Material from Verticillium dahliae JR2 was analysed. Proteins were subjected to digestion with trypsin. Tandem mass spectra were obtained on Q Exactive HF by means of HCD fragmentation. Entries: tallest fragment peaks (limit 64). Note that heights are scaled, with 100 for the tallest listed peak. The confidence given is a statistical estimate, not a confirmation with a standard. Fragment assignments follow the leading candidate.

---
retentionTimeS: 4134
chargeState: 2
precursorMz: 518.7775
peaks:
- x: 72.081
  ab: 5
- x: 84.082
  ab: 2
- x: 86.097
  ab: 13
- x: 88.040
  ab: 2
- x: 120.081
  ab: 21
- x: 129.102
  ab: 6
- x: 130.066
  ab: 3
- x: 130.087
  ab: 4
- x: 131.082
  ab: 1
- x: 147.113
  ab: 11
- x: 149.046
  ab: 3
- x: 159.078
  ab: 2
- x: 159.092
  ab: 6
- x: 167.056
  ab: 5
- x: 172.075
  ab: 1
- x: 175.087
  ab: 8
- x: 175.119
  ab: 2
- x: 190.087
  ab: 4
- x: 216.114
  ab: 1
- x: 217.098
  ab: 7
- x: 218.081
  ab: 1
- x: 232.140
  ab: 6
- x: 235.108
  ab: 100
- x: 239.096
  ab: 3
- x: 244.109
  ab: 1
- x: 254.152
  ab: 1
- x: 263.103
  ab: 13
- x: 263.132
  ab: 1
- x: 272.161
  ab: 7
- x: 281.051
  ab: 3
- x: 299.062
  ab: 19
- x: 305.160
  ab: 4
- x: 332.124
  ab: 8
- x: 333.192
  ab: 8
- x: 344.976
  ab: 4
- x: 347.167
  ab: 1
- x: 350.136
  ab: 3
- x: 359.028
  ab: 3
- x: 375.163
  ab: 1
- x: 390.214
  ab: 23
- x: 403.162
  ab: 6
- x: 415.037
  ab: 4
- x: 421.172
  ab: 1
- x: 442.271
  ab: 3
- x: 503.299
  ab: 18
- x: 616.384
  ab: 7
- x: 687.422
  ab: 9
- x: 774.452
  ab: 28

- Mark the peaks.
  147.113 y1 +K
333.192 y2 +W
390.214 y3 +G
503.299 y4 +I
616.384 y5 +I
687.422 y6 +A
774.452 y7 +S
263.103 b2 +DF
350.136 b3 +S
421.172 b4 +A
129.102 y1-H2O
130.087 y1-NH3
332.124 b3-H2O
403.162 b4-H2O
88.040 a1
235.108 a2
131.082 internal SA-CO
159.078 internal SA
216.114 internal GW-CO
244.109 internal GW
254.152 internal SAI-H2O
272.161 internal SAI
84.082 imm(K-NH3)
86.097 imm(L/I)
120.081 imm(F)
159.092 imm(W)

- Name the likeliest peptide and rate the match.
  DFSAIIGWK, 0.99

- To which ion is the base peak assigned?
  m/z: 235.108 | Ion: a2 | Description: the first 2 residues (DF), charge 1+, minus CO

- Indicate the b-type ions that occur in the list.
  b2, b3 and b4.

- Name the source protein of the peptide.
  Leukotriene A(4) hydrolase (BJF96_g2708, A0A2J8CB68), residues 336 to 344.

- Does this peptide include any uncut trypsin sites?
  None were missed.